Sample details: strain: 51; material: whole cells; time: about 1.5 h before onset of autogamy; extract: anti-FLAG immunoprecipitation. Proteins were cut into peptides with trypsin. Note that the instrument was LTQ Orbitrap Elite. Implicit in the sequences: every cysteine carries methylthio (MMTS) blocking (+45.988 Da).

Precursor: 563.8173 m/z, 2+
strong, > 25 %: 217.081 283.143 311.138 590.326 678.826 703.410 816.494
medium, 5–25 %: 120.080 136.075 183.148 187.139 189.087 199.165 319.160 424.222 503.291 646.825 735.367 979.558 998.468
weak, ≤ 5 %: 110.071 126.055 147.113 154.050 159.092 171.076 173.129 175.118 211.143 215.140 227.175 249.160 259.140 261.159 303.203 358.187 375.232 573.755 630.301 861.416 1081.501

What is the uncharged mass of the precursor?
1125.620 Da = 2 × (m/z − 1.00728).

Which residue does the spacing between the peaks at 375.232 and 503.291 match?
Taking the difference yields 128.059, in agreement with glutamine (Q), residue mass 128.059.

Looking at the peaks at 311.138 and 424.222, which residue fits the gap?
Measured gap 113.084 versus residue mass 113.084: a match to leucine or isoleucine (L/I).

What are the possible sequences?
FYLISQLSR
Match probability: 99%

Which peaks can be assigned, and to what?
120.080 immonium F
136.075 immonium Y
175.118 y1
227.175 LI internal
283.143 a2
311.138 b2
375.232 y3
424.222 b3
503.291 y4
590.326 y5
703.410 y6
735.367 b6-NH3
816.494 y7
979.558 y8